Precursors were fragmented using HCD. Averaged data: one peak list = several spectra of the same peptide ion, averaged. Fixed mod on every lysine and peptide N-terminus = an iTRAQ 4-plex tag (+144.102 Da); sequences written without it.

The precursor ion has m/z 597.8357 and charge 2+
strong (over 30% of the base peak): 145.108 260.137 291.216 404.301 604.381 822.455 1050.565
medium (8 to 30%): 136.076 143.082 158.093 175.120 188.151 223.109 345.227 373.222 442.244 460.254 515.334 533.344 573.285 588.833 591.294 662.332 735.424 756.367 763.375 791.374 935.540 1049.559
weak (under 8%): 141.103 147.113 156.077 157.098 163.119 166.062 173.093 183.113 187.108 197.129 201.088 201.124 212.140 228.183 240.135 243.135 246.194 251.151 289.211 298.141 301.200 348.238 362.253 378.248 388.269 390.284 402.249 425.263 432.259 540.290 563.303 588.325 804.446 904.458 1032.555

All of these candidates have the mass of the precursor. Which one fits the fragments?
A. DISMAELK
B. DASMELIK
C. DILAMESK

Result: A, DISMAELK. b and y ions matched to peaks: 14 for A, 6 for B and 7 for C.

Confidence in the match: 99%
Interpreted peaks: 291.22 (y1+) | 404.30 (y2+) | 533.34 (y3+) | 604.38 (y4+) | 735.42 (y5+) | 822.46 (y6+) | 935.54 (y7+) | 260.14 (b1+) | 373.22 (b2+) | 460.25 (b3+) | 591.29 (b4+) | 662.33 (b5+) | 791.37 (b6+) | 904.46 (b7+) | 515.33 (y3-H2O+) | 804.45 (y6-H2O+) | 442.24 (b3-H2O+) | 573.29 (b4-H2O+) | 345.23 (a2+) | 432.26 (a3+) | 563.30 (a4+) | 763.38 (a6+) | 588.83 (precursor-H2O++) | 173.09 (internal-AE-CO) | 183.11 (internal-IS-H2O) | 201.09 (internal-AE) | 201.12 (internal-IS) | 243.14 (internal-EL) | 145.11 (whole tag)